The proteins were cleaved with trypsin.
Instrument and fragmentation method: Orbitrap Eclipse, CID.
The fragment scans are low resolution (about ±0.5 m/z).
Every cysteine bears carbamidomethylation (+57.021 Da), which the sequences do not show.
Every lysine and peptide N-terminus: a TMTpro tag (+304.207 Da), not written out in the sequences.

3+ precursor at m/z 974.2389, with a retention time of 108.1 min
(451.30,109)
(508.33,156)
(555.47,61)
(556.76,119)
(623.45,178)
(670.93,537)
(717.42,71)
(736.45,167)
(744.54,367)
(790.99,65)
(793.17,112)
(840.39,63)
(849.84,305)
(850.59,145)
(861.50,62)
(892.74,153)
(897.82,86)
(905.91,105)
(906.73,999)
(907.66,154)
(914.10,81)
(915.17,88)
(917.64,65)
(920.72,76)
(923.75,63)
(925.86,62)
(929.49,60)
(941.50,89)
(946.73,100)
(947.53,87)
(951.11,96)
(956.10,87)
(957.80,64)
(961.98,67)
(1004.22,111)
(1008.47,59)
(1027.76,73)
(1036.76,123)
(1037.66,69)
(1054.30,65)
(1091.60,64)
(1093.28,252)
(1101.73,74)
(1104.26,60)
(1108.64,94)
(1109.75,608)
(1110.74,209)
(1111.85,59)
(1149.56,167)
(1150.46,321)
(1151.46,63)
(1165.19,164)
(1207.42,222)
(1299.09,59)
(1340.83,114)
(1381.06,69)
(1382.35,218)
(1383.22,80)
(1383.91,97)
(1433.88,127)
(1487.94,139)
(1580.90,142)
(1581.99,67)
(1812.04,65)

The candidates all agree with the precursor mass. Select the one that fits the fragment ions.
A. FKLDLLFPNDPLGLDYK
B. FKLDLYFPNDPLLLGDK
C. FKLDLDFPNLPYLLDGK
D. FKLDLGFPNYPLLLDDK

Answer: C, FKLDLDFPNLPYLLDGK. Matched ions (b and y): 6 for A, 8 for B, 23 for C and 4 for D.

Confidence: 99%
Fragment matches:
| m/z | ion |
|---|---|
| 906.73 | b(10)^2+ |
| 1109.75 | y(7) |
| 670.93 | b(6)^2+ |
| 744.54 | b(7)^2+ |
| 849.84 | b(9)^2+ |
| 1093.28 | b(13)^2+ |
| 1207.42 | b(15)^2+ |
| 1110.74 | y(7) iso1 |
| 623.45 | y(3) |
| 736.45 | y(4) |
| 1149.56 | b(14)^2+ |
| 508.33 | y(2) |
| 1580.90 | y(11) |
| 1487.94 | b(7) |
| 1433.88 | y(10) |
| 1036.76 | b(12)^2+ |
| 556.76 | b(4)^2+ |
| 1340.83 | b(6) |
| 793.17 | b(8)^2+ |
| 451.30 | y(1) |
| 897.82 | b(10)-18^2+ |
| 1027.76 | b(12)-18^2+ |
| 717.42 | y(10)^2+ |
| 1581.99 | y(11) iso1 |
| 1812.04 | b(10) |
| 790.99 | y(11)^2+ |
| 1091.60 | y(7)-18 |
| 555.47 | y(7)^2+ |